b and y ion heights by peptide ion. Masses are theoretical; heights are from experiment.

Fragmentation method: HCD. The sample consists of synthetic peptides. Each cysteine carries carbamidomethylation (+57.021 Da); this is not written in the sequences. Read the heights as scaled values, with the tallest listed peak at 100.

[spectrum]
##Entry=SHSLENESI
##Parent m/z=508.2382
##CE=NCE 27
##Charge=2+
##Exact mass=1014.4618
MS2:
132.102   88% y1
219.134   87% y2
225.098   22% b2
312.130   11% b3
399.175   17% b7²⁺
442.691   10% b8²⁺
554.257   35% b5
668.300   51% b6
797.342   100% b7
884.374   50% b8

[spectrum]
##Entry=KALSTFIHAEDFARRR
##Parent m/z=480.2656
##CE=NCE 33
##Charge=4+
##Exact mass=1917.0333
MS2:
175.119   70% y1
200.139   6% b2
313.223   3% b3
331.220   1% y2
353.217   44% y5²⁺
386.536   47% y9³⁺
410.730   10% y6²⁺
424.230   12% y10³⁺
449.761   5% b8²⁺
454.235   1% b12³⁺
473.253   12% y11³⁺
475.252   16% y7²⁺
506.936   16% y12³⁺
510.770   70% y8²⁺
529.947   9% b14³⁺
535.946   29% y13³⁺
573.641   16% y14³⁺
579.300   100% y9²⁺
597.320   14% y15³⁺
607.314   5% b11²⁺
635.842   35% y10²⁺
648.372   13% b6
709.376   21% y11²⁺
759.900   17% y12²⁺
761.456   5% b7
794.418   12% b14²⁺
803.416   43% y13²⁺

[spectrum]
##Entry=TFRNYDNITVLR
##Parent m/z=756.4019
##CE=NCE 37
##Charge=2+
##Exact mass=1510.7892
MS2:
175.119   100% y1
249.123   13% b2
288.203   21% y2
387.271   8% y3
405.224   16% b3
456.204   8% b7²⁺
488.319   13% y4
512.746   3% b8²⁺
519.267   13% b4
563.270   11% b9²⁺
601.403   8% y5
632.344   8% y10²⁺
682.331   5% b5
705.878   8% y11²⁺
715.446   76% y6
797.358   63% b6
830.473   26% y7
911.401   39% b7
993.536   24% y8
1024.485   8% b8
1107.579   53% y9
1125.532   16% b9
1224.601   8% b10
1337.685   8% b11

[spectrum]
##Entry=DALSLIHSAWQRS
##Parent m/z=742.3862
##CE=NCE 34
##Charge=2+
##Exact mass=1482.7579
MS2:
106.050   4% y1
187.071   24% b2
262.151   4% y2
300.155   29% b3
387.187   33% b4
390.210   7% y3
436.212   31% y7²⁺
492.754   8% y8²⁺
500.271   13% b5
549.296   7% y9²⁺
576.289   14% y4
592.812   15% y10²⁺
613.356   5% b6
647.326   24% y5
649.354   8% y11²⁺
684.873   5% y12²⁺
689.865   5% b12²⁺
734.358   65% y6
750.414   5% b7
837.446   3% b8
871.417   100% y7
908.484   2% b9
984.501   40% y8
1097.585   17% y9
1184.617   24% y10